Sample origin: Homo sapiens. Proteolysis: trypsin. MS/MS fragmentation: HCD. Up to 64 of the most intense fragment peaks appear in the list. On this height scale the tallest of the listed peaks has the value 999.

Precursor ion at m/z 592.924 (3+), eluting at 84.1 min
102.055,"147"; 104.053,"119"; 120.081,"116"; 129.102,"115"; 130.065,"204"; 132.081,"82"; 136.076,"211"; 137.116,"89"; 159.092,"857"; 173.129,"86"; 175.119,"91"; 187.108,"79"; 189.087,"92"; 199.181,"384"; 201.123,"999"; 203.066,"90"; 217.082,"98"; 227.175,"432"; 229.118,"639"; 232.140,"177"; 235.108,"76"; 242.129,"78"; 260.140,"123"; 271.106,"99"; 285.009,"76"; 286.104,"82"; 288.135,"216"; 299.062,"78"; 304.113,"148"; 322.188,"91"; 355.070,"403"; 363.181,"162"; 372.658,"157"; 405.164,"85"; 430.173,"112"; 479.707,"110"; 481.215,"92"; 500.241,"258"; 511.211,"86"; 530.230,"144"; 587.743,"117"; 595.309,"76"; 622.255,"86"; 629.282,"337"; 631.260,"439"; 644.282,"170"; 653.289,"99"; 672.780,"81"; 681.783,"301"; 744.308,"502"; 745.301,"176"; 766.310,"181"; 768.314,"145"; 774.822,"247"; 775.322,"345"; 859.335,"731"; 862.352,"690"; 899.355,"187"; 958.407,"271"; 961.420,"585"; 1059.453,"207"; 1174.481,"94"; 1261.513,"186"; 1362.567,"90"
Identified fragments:
175.119,y1 +R
232.140,y2 +G
363.181,y3 +M
500.241,y4 +H
629.282,y5 +E
744.308,y6 +N(+0.98)
372.658,y6²⁺
859.335,y7 +D
430.173,y7²⁺
958.407,y8 +V
479.707,y8²⁺
1059.453,y9 +T
530.230,y9²⁺
1174.481,y10 +D
587.743,y10²⁺
1261.513,y11 +S
631.260,y11²⁺
1362.567,y12 +T
681.783,y12²⁺
774.822,y13²⁺ +W
229.118,b2 +VE
622.255,y11-H2O²⁺
672.780,y12-H2O²⁺
766.310,y13-NH3²⁺
201.123,a2
189.087,internal TS
203.066,internal SD
217.082,internal DT
260.140,internal WT-CO
286.104,internal TSD-H2O
288.135,internal WT
304.113,internal TSD
405.164,internal TSDT
102.055,immonium E
104.053,immonium M
159.092,immonium W
775.322,y13²⁺ isotope
Proposed sequence: VEWTSDTVDN(+0.98)EHMGR [0.99]
Bond coverage: 13 of 14
Species: Homo sapiens
Measured neutral mass: 1775.750 Da
Order not shown by the fragments: V1-E2